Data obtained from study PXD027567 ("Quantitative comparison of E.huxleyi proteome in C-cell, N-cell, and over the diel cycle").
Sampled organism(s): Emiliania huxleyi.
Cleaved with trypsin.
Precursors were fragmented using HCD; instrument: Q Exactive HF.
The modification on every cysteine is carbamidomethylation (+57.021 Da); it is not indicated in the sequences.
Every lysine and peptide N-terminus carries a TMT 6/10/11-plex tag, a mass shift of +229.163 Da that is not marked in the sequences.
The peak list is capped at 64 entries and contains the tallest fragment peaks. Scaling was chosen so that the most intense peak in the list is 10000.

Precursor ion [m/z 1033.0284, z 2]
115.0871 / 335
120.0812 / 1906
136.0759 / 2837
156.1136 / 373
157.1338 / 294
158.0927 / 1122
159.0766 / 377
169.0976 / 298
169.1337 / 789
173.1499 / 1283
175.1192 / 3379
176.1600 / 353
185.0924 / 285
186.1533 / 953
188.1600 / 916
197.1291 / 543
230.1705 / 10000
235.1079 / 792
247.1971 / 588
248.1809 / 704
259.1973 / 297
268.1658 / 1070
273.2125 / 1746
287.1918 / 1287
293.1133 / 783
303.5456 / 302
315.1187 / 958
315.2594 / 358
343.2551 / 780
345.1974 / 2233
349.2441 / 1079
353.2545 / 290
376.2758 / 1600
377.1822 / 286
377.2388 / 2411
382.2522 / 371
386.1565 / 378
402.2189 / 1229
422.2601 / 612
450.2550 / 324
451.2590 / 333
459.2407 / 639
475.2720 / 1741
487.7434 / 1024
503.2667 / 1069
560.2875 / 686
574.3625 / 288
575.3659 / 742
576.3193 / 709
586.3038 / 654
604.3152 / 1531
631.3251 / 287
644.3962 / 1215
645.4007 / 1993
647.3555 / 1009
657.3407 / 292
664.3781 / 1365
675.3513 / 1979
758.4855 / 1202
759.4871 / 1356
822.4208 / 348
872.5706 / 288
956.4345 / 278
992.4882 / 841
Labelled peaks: imm. F (120.0812), imm. Y (136.0759), y1-NH3 (158.0927), y1 (175.1192), intact tag (230.1705), b1 (345.1974), internal YAAA (377.1822), b2 (402.2189), a3 (475.2720), b3 (503.2667), a4 (576.3193), b4-H2O (586.3038), b4 (604.3152), y6-NH3 (647.3555), b5-H2O (657.3407), y6 (664.3781), b5 (675.3513), b6 (822.4208), b8-H2O (992.4882)
Top hit: DGTTAFTSVYEYAAAIR [confident, 99%]
PTMs: only the fixed ones
Monoisotopic mass: 2064.0367 Da
Precursor mass error: +2.7 ppm
Bonds covered: 8 of 16
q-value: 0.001
From protein: Nitrite/Sulfite reductase ferredoxin-like domain-containing protein (EHUX00137_LOCUS34669, A0A7S3T9G2)
Location: 77-93
Organism: Emiliania huxleyi
Residues the ladder does not order: T7-E11, Y12-I16